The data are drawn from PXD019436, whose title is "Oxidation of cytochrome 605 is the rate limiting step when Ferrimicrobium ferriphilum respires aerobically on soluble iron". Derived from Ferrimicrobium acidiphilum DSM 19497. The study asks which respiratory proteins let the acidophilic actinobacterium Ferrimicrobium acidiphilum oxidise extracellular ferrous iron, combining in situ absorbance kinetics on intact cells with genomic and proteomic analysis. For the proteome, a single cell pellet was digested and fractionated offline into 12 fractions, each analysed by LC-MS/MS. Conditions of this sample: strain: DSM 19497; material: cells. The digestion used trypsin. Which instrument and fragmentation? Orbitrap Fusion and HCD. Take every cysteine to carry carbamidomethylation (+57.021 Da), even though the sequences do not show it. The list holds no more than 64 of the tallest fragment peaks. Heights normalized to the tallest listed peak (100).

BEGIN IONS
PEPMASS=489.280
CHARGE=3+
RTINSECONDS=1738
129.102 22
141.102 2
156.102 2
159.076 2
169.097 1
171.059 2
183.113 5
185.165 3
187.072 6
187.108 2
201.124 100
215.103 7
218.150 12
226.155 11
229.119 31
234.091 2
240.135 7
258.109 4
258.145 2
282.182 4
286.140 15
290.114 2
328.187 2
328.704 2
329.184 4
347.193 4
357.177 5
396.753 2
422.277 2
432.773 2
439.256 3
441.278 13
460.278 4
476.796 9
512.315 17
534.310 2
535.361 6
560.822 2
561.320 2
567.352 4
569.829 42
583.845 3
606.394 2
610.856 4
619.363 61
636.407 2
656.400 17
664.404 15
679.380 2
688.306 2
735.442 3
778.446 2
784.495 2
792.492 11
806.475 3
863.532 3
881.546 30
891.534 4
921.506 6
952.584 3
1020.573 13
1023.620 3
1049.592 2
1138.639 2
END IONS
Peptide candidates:
* DLVDAAPKPVLEKA - 0.99
Mods: none
Molecular formula: C66H112N16O21
Theoretical neutral mass: 1464.8188 Da
Intensity explained: 82%
Bonds covered: 10 of 13
Observed mass: 1464.818 Da
Termini: one end was not made by the enzyme
Fragment assignments: a2 = 201.124, y12^2+ = 619.363, y11^2+ = 569.829, b2 = 229.119, y8 = 881.546, y6 = 656.400, y10^2+ = 512.315, int. PKPVLE = 664.404, int. VDA = 286.140, y8^2+ = 441.278, y2 = 218.150, int. PK = 226.155, y9^2+ = 476.796, int. AAP = 240.135, int. VD = 215.103, int. PKPVL = 535.361, int. DA = 187.072, int. VDAA = 357.177, y3-H2O = 329.184, y3 = 347.193, int. DAA = 258.109, int. PVLEK = 567.352, y4 = 460.278, int. PVLE = 439.256, y8-H2O = 863.532, y9 = 952.584, y10 = 1023.620, b3 = 328.187, y6^2+ = 328.704, y11-NH3^2+ = 561.320, int. PKPV = 422.277, int. AP-CO = 141.102, int. VD-CO = 187.108, y11-H2O^2+ = 560.822, y7 = 784.495, y11 = 1138.639, int. DA-CO = 159.076, int. EK = 258.145, int. AP = 169.097